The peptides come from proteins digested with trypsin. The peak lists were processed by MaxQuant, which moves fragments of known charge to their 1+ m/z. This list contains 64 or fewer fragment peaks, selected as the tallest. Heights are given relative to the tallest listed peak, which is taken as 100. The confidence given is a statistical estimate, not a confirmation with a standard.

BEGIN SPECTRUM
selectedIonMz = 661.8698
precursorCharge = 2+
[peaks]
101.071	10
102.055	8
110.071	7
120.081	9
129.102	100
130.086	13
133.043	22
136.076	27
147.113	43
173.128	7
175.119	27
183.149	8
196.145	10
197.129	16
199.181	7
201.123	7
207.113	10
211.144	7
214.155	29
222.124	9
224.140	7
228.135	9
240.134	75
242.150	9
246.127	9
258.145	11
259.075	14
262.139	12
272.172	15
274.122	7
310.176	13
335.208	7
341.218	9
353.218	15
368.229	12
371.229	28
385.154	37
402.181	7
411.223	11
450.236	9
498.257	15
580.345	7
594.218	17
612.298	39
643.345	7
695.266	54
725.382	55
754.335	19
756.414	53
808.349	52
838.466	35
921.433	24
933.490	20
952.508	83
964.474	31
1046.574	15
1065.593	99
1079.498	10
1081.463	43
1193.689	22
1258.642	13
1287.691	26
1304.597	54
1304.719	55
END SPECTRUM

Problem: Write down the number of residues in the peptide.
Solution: Number of residues: 11.

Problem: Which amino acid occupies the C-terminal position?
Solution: Lysine, K.

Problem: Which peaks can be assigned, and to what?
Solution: 147.113 [y1 +K], 310.176 [y2 +Y], 411.223 [y3 +T], 498.257 [y4 +S], 612.298 [y5 +N], 725.382 [y6 +I], 838.466 [y7 +L], 952.508 [y8 +N], 1065.593 [y9 +L], 1193.689 [y10 +K], 258.145 [b2 +EK], 371.229 [b3 +L], 129.102 [y1-H2O], 130.086 [y1-NH3], 240.134 [b2-H2O], 353.218 [b3-H2O], 580.345 [b5-H2O], 102.055 [a1], 341.218 [internal LNL], 136.076 [Y immonium]

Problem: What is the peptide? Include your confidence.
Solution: {"EKLNLINSTYK": "confident, 99%"}

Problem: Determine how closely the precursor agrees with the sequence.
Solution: A theoretical m/z of 661.8694 puts the error at +0.7 ppm.

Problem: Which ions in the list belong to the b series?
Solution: b2 and b3.